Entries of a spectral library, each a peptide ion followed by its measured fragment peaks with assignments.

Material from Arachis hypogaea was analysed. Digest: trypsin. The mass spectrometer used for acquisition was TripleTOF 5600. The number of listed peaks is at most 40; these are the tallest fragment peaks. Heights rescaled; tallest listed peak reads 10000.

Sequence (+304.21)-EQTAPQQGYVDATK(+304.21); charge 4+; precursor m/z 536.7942
	110.066 3716
	136.070 2264
	141.090 2383
	143.095 3728
	145.096 2925
	147.105 1991
	159.100 1724
	160.081 2264
	161.103 1534
	163.104 1730
	165.115 1455
	201.175 10000
	203.178 2512
	219.185 8242
	226.113 1455
	281.047 1586
	305.206 4100
	323.176 2122
	323.213 1321
	323.228 1726
	349.216 1716
	406.259 1449 "a1"
	420.229 1340
	434.241 2498
	434.262 3982 "b1"
	451.314 9712 "y1"
	451.339 1716
	552.375 3191 "y2"
	562.305 3440 "b2"
	619.362 1621
	623.404 1586 "y3"
	645.347 1852 "b3-H2O"
	645.370 1593
	663.355 2672 "b3"
	706.391 1490
	734.427 2522
	735.419 1707
	738.426 2383 "y4"
	1409.743 1346
	1609.020 1851
Confidence: secure, 99%

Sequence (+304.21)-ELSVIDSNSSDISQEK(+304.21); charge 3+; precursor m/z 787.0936
	136.073 5825
	143.098 4160
	145.100 6742
	147.105 3343
	159.099 3613
	175.116 3041
	201.171 4719
	201.180 10000
	219.191 9438
	305.213 3327 "whole tag"
	362.202 3088
	396.214 4492
	434.243 5814
	434.258 4969 "b1"
	451.299 3070
	451.312 8335 "y1"
	451.331 5536
	475.269 3575
	508.329 3902
	547.356 3946
	580.367 5959 "y2"
	616.354 7474 "b3-H2O"
	634.381 4446 "b3"
	635.364 3693
	666.414 3655
	705.428 3165
	716.439 3041
	733.451 7505 "b4"
	781.417 3093 "precursor-NH3³⁺"
	795.454 7474 "y4"
	846.526 3327 "b5"
	847.560 3392
	908.562 4152
	961.538 3302 "b6"
	961.598 4379
	1023.579 3302 "y6"
	1040.560 3366
	1162.630 3080 "b8"
	1198.638 3361
	1451.748 3577 "b11"
Confidence: secure, 99%

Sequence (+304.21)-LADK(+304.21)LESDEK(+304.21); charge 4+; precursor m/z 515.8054
	136.071 6055
	141.092 3088
	143.097 3940
	145.099 4385
	147.103 3123
	175.113 1727
	201.178 9956
	203.179 2419
	205.186 1556
	219.189 5308
	221.191 1659
	286.149 1222
	304.223 1625
	305.199 4849
	305.208 7358
	376.248 7656
	388.287 1501
	390.299 1531 "a1"
	418.296 8433 "b1"
	434.253 2015
	451.318 6577 "y1"
	489.330 1661 "b2"
	495.323 1886
	505.258 3831
	523.322 4751
	561.379 1125
	562.348 1438 "y2-H2O"
	576.299 5586
	580.367 2786 "y2"
	594.357 2544
	604.361 5977 "b3"
	619.377 1700
	621.398 2416
	695.399 1831 "y3"
	732.454 1622 "internal ADK(+304.21)L"
	782.428 2942 "y4"
	809.452 1532
	853.408 2910
	1036.661 10000 "b4"
	1149.749 2338 "b5"
Confidence: secure, 99%

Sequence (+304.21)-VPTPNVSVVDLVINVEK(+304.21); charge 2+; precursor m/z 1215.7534
	143.098 542
	147.104 530
	175.118 699
	201.181 754
	219.190 648
	259.087 663
	304.223 531
	305.208 1312
	305.225 717
	358.172 1190
	376.289 814 "a1"
	403.275 752
	404.233 1902
	404.281 7837 "b1"
	451.316 1787 "y1"
	463.279 563
	518.334 671
	580.369 862 "y2"
	587.334 807
	602.388 644 "b3"
	677.365 554
	681.402 728
	753.467 563
	793.475 1246 "y4"
	866.469 1523
	906.582 645
	965.532 1420
	965.563 1525 "y15²⁺"
	1014.114 535
	1052.568 539
	1056.631 591
	1110.509 5049
	1110.547 10000
	1110.579 5295
	1110.610 818
	1111.596 991
	1118.719 779 "y7"
	1153.660 1206
	1233.740 595 "y8"
	1383.716 525
Confidence: secure, 99%